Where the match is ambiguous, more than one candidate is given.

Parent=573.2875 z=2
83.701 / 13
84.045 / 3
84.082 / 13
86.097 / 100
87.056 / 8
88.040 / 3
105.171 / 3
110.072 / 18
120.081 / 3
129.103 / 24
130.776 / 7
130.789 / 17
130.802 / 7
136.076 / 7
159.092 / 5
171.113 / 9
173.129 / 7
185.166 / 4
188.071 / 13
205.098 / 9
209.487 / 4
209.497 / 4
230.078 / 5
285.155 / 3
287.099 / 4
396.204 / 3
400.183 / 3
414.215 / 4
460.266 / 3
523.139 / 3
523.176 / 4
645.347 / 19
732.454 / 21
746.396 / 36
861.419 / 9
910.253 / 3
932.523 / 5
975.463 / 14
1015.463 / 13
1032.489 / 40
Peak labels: {"86.097": "immonium L/I", "87.056": "immonium N", "88.040": "immonium D", "159.092": "immonium W", "171.113": "b2", "205.098": "y1", "230.078": "internal ND", "285.155": "b3", "287.099": "internal GND", "400.183": "b4", "460.266": "y3", "645.347": "y5", "746.396": "y6", "861.419": "y7", "975.463": "y8", "1015.463": "y9-17", "1032.489": "y9"}
Call: IGNDTANRVW
Estimated probability: 99%
Modifications: none
Elemental formula: C49H76N16O16
Error: -1.8 ppm
Protein match: Arf-GAP with GTPase, ANK repeat and PH domain-containing protein 2 (AGAP2, Q99490)
Residues: 1002-1011
Species: Homo sapiens
Measured neutral mass: 1144.560 Da
Order not shown by the fragments: A6-N7, R8-V9

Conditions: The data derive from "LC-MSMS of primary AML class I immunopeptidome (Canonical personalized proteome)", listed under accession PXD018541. The sample originates from Homo sapiens. Sample details: material: leukemic blasts; clinical group: acute myeloid leukemia; extract: MHC class I peptides. The experiment did not involve protease digestion of the sample. Mass spectrometer used: Q Exactive HF.